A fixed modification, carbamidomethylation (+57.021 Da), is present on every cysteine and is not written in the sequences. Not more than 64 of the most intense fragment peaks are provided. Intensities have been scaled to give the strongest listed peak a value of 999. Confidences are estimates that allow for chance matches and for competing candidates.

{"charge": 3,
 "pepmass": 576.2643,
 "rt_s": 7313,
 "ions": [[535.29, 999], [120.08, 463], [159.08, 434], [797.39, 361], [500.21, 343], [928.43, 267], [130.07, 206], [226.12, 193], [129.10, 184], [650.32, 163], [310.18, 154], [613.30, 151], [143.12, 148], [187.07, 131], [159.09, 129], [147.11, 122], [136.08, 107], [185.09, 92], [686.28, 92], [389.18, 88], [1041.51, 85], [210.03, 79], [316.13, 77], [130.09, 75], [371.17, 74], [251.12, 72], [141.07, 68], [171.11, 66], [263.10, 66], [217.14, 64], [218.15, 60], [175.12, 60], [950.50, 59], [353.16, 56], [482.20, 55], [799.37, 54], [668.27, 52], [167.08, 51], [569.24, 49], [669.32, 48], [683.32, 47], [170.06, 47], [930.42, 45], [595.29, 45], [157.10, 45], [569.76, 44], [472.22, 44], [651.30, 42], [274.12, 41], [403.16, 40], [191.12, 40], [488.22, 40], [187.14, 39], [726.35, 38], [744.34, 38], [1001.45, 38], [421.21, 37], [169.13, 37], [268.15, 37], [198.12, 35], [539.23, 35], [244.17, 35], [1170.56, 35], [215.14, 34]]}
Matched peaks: y1 at 147.11 | y2 at 310.18 | y4 at 535.29 | y4^2+ at 268.15 | y5 at 650.32 | y6 at 797.39 | y7 at 928.43 | y8 at 1041.51 | y9 at 1170.56 | b2 at 187.07 | b6 at 686.28 | b7 at 799.37 | y1-H2O at 129.10 | y1-NH3 at 130.09 | y3-NH3 at 421.21 | b5-H2O at 539.23 | b6-H2O at 668.27 | a2 at 159.08 | internal PS-CO at 157.10 | internal PS-H2O at 167.08 | internal PS at 185.09 | internal PQ-CO at 198.12 | internal PQ at 226.12 | internal FD at 263.10 | internal SW at 274.12 | internal WE at 316.13 | internal PSW-H2O at 353.16 | internal PSW at 371.17 | internal PQY at 389.18 | internal SWE at 403.16 | internal FDPQ at 488.22 | internal PSWE at 500.21 | internal PSWEI at 613.30 | internal PSWEIM at 744.34 | imm(F) at 120.08 | imm(Y) at 136.08 | imm(W) at 159.09
Possible sequences:
1. DAPSWEIMFDPQYK [very high]
Explained intensity: 77%
Cleavages seen: 9 of 13
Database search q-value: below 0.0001
Stretches of unproven order: D1-A2, P3-W5, P11-Q12

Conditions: The digest was prepared with trypsin. Spectra from Q Exactive.